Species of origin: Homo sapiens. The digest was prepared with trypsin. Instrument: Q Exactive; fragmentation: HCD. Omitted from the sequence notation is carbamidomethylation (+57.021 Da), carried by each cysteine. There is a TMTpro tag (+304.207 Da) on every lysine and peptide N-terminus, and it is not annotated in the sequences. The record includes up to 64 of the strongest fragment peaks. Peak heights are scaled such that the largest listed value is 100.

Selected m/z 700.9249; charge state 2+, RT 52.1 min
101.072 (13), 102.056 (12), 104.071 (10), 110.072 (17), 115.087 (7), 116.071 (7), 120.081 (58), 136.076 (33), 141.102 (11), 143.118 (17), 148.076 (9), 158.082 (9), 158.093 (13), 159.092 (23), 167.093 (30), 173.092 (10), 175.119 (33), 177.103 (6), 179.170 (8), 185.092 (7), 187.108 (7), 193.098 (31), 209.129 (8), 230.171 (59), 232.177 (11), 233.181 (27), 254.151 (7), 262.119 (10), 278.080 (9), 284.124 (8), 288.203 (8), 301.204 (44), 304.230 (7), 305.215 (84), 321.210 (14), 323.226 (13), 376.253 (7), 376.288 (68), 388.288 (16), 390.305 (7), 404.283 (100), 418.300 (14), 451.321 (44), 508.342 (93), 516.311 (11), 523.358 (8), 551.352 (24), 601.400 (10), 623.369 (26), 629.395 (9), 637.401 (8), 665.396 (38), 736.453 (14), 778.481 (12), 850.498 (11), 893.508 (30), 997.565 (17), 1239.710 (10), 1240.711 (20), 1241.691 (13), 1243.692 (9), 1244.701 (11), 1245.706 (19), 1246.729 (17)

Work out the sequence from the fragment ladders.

Precursor at m/z 700.9249 and 2+, hence neutral mass 1399.835 Da.

y ions: C-terminus first, starting mass water plus a proton (19.018):
y1 451.321: +432.303 = K(+304.21)
y2 508.342: +57.021 = G
y3 623.369: +115.027 = D
y4 736.453: +113.084 = L/I
y5 850.498: +114.045 = N
y6 997.565: +147.067 = F
Last y -> MH+ (whole peptide): 403.28 = V with the terminal +304.21

b series, N-terminal end first, starting from the mass of a proton (1.007):
b1 404.283: +403.276 = V with the terminal +304.21
b2 551.352: +147.069 = F
b3 665.396: +114.044 = N
b4 778.481: +113.085 = L/I
b5 893.508: +115.027 = D
From the end of the b ladder to the whole peptide (MH+, less water): 489.32 = a gap consistent with G + K(+304.21)

For the matched peptide, VFNLDGK, the calculated mass is 1399.832 Da. These steps cannot tell L from I.

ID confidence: very high
Identified fragments: 404.28 [b1] | 508.34 [y2] | 305.22 [cleaved tag] | 376.29 [a1] | 120.08 [imm(F)] | 451.32 [y1] | 665.40 [b3] | 893.51 [b5] | 623.37 [y3] | 551.35 [b2] | 997.57 [y6] | 736.45 [y4] | 778.48 [b4] | 850.50 [y5] | 262.12 [int FN] | 523.36 [a2] | 637.40 [a3]